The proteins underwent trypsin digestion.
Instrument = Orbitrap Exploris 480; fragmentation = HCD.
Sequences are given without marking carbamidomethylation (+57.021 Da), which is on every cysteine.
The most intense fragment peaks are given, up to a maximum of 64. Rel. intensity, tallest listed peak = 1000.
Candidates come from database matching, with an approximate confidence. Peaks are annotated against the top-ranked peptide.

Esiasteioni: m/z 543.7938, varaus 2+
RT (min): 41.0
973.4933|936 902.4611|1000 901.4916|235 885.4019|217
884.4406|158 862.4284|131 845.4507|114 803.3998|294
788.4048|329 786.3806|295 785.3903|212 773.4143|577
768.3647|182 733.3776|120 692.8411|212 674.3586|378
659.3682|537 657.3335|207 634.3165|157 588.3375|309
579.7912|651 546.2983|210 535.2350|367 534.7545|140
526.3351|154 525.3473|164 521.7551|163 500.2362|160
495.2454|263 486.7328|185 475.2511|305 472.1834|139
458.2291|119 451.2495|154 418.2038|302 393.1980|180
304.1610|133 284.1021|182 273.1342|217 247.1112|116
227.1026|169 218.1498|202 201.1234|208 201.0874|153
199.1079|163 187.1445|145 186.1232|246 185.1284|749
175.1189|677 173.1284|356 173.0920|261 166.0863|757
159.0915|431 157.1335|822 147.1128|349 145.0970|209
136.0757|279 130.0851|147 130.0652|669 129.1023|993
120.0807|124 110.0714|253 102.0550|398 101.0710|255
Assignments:
mz,ion
147.11,y1 +K
218.15,y2 +A
475.25,y4 +QE
588.34,y5 +I
659.37,y6 +A
773.41,y7 +N
902.46,y8 +E
973.49,y9 +A
185.13,b2 +IA
129.10,y1-H2O
130.09,y1-NH3
201.12,y2-NH3
458.23,y4-NH3
884.44,y8-H2O
157.13,a2
101.07,Imm-Q
102.06,Imm-E
Putative peptide: IAENAIQEAK [99%]
Modifications: none | Formula: C46H79N13O17 | Monoisotopic mass: 1085.5717 Da | Error: +1.2 ppm | Matched intensity: 40% | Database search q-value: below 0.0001 | From protein: Signal recognition particle protein (ffh, A0A139KM24) | Neutral mass: 1085.573 Da | Order not fixed by the main ion series: Q7-E8